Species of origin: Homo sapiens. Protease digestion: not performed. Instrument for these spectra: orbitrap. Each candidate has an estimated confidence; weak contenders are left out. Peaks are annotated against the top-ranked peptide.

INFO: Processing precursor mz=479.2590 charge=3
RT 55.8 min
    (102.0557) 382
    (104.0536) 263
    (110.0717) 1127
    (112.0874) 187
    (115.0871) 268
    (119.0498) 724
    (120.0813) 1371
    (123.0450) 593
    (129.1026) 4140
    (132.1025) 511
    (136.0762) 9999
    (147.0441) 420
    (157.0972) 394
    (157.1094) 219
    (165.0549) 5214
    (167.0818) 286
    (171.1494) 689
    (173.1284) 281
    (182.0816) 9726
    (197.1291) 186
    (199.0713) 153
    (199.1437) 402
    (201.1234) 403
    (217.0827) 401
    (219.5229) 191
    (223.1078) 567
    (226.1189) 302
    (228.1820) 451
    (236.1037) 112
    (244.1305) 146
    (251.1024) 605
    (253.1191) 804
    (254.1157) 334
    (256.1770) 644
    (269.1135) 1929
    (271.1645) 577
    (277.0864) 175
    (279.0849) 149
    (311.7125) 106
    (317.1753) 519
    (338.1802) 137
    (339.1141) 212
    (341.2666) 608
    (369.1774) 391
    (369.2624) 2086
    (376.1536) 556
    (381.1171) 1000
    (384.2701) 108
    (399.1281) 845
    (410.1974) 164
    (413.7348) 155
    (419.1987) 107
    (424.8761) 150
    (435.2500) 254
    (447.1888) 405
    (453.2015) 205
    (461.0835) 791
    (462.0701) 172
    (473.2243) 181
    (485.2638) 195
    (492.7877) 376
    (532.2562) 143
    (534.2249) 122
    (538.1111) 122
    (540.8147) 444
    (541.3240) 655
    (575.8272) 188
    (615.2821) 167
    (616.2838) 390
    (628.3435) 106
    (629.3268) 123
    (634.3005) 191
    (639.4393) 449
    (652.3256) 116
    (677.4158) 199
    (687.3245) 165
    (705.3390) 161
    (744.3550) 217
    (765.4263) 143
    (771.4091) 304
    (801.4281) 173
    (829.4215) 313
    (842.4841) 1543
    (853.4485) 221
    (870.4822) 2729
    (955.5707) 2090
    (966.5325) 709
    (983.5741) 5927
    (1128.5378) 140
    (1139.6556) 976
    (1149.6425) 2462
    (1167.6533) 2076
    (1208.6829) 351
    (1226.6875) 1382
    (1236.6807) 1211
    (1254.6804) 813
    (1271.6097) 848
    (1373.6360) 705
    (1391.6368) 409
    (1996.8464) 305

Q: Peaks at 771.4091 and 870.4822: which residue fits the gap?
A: The difference is 99.0731, which corresponds to valine (V), residue mass 99.0684.

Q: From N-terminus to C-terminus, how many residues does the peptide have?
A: The peptide has 12 residues.

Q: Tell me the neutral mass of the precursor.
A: A neutral mass of 1434.755 Da follows from (m/z − 1.00728) × 3.

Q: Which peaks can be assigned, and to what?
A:
182.0816 y1+ +Y
269.1135 y2+ +S
453.2015 y4+ +PS
541.3240 b4+
271.1645 b4++
771.4091 b6+ +ET
870.4822 b7+ +V
983.5741 b8+ +L
540.8147 b9++ +P
1167.6533 b10+ +S
1254.6804 b11+ +S
251.1024 y2-H2O+
853.4485 b7-NH3+
966.5325 b8-NH3+
1149.6425 b10-H2O+
1236.6807 b11-H2O+
842.4841 a7+
955.5707 a8+
1139.6556 a10+
1226.6875 a11+
173.1284 internal-TV-CO
201.1234 internal-TV
102.0557 immonium E
112.0874 immonium R-NH3
136.0762 immonium Y

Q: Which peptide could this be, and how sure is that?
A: RLRDETVLPSSY, probability 0.99

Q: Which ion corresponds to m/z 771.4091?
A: m/z 771.4091: b6+, the first 6 residues (RLRDET), charge 1+.